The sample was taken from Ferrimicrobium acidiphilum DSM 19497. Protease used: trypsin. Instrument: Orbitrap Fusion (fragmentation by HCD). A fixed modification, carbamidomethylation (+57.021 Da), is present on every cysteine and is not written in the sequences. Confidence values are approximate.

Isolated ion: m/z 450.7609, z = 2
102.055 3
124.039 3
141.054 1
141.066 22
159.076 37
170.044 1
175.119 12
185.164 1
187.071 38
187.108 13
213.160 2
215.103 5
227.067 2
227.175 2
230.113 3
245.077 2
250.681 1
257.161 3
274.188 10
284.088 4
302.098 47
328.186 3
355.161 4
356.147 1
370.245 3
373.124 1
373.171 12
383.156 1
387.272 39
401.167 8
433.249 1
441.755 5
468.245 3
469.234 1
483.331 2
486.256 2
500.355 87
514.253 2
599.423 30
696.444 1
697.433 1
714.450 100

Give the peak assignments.
| m/z | ion |
|---|---|
| 175.119 | y1 +R |
| 274.188 | y2 +V |
| 387.272 | y3 +L |
| 500.355 | y4 +I |
| 250.681 | y4²⁺ |
| 599.423 | y5 +V |
| 714.450 | y6 +D |
| 187.071 | b2 +GE |
| 302.098 | b3 +D |
| 401.167 | b4 +V |
| 514.253 | b5 +I |
| 257.161 | y2-NH3 |
| 370.245 | y3-NH3 |
| 483.331 | y4-NH3 |
| 696.444 | y6-H2O |
| 284.088 | b3-H2O |
| 383.156 | b4-H2O |
| 159.076 | a2 |
| 373.171 | a4 |
| 486.256 | a5 |
| 441.755 | p-H2O²⁺ |
| 185.164 | internal-VI-CO |
| 187.108 | internal-DV-CO |
| 213.160 | internal-VI |
| 215.103 | internal-DV |
| 227.067 | internal-ED-H2O |
| 227.175 | internal-IL |
| 245.077 | internal-ED |
| 328.186 | internal-DVI |
| 102.055 | immonium E |

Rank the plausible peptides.
GEDVILVR
Confidence: 0.99

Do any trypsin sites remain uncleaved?
No missed sites.

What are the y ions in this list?
y1, y2, y3, y4, y5 and y6.

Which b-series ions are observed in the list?
b2, b3, b4 and b5.

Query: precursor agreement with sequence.
By calculation the m/z is 450.7611, which means an error of -0.4 ppm.